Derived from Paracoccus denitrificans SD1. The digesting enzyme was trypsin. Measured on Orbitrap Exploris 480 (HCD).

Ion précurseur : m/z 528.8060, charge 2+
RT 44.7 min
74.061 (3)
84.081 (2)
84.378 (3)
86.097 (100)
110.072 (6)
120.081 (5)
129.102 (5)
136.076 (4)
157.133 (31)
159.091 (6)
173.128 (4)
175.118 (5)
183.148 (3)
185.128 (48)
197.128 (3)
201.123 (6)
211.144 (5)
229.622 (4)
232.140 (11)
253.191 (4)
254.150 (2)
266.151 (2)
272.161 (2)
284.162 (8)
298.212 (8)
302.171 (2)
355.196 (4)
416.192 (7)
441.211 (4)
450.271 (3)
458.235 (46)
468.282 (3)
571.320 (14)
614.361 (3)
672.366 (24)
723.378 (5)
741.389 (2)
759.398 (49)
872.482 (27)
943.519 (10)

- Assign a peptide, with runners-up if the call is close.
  {"LALSTLPEGR": "very strong"}

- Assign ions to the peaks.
  175.118: y1, 232.140: y2, 458.235: y4, 571.320: y5, 672.366: y6, 759.398: y7, 872.482: y8, 943.519: y9, 185.128: b2, 298.212: b3, 441.211: y4-17, 741.389: y7-18, 468.282: b5-18, 157.133: a2, 173.128: internal LS-28, 183.148: internal LP-28, 201.123: internal LS, 211.144: internal LP, 254.150: internal ALS-18, 272.161: internal ALS, 284.162: internal LST-18, 302.171: internal LST, 74.061: imm. T, 86.097: imm. L/I

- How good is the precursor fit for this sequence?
  Error -0.1 ppm vs. calculated m/z 528.8060.

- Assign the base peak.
  Peak at m/z 86.097, assigned imm. L/I: the immonium ion of leucine or isoleucine.